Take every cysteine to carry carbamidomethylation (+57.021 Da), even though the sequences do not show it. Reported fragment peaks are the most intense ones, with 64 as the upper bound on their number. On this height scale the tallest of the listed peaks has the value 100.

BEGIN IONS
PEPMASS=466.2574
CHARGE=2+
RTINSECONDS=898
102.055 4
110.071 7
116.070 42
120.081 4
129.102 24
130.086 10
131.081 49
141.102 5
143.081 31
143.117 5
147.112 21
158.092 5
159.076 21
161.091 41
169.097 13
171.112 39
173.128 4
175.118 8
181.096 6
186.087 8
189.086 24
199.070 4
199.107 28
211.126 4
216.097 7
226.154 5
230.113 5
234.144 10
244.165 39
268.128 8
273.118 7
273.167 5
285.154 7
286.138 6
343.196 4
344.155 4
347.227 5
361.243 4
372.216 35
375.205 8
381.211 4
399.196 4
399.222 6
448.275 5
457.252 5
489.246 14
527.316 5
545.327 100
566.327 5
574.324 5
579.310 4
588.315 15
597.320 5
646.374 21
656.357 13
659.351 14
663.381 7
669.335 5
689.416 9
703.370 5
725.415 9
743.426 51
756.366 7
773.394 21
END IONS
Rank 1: STPTPSTLK
Certainty: confident, 99%
PTMs: none
Formula: C40H70N10O15
Monoisotopic mass: 930.5022 Da
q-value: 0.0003
Protein: Fasciclin-2-like isoform X1 (LOC116302270, A0A6P8ILU3)
Residues: 220-228
Neutral mass: 930.500 Da
Termini: one end was not made by the enzyme
Order taken from the database: S1-T2, T7-L8
Peak annotations: 545.327 is y5, 743.426 is y7, 161.091 is a2, 372.216 is y7^2+, 129.102 is y1-H2O, 189.086 is b2, 646.374 is y6, 147.112 is y1, 130.086 is y1-NH3, 725.415 is y7-H2O, 268.128 is b3-H2O, 399.222 is internal-PSTL, 286.138 is b3, 527.316 is y5-H2O, 457.252 is precursor-H2O^2+, 448.275 is y4, 273.167 is y5^2+, 597.320 is internal-PTPSTL, 361.243 is y3

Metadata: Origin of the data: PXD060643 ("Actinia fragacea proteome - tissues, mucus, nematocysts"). The biological source of the sample is Actinia fragacea. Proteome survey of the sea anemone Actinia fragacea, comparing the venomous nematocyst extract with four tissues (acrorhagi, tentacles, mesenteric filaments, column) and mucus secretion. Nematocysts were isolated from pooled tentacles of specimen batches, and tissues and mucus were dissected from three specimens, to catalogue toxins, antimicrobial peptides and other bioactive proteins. Experimental condition: extract: SDT buffer protein extract, trypsin digest. Digestion was done with trypsin. These are HCD spectra acquired on Q Exactive HF.